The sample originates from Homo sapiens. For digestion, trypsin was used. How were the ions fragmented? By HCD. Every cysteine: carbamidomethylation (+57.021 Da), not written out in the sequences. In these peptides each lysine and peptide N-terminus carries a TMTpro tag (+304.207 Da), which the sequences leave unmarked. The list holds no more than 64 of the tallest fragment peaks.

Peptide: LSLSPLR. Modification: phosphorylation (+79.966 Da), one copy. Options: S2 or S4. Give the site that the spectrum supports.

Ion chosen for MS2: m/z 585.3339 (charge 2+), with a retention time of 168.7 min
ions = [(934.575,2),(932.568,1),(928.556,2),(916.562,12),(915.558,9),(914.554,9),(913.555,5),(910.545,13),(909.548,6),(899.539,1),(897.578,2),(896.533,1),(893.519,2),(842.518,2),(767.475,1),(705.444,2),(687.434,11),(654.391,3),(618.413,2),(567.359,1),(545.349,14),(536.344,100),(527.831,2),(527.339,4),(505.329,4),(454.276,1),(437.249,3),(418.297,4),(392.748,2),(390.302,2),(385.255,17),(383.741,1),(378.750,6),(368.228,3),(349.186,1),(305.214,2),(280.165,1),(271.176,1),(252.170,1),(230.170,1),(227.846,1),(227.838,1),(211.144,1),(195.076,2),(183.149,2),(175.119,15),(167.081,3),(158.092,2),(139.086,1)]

S4 accounts for b2 at 505.329 and b3 at 618.413, which S2 cannot do. The modification is placed on S4, which gives LSLS[+79.9663]PLR.

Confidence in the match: 95%
What each peak is:
175.119,y1
385.255,y3
418.297,b1
505.329,b2
618.413,b3
158.092,y1-17
271.176,y2-17
368.228,y3-17
454.276,y4-98
567.359,y5-98
654.391,y6-98
687.434,b4-98
897.578,b6-98
390.302,a1
536.344,prec-98^2
183.149,int(PL-28)
211.144,int(PL)
305.214,whole tag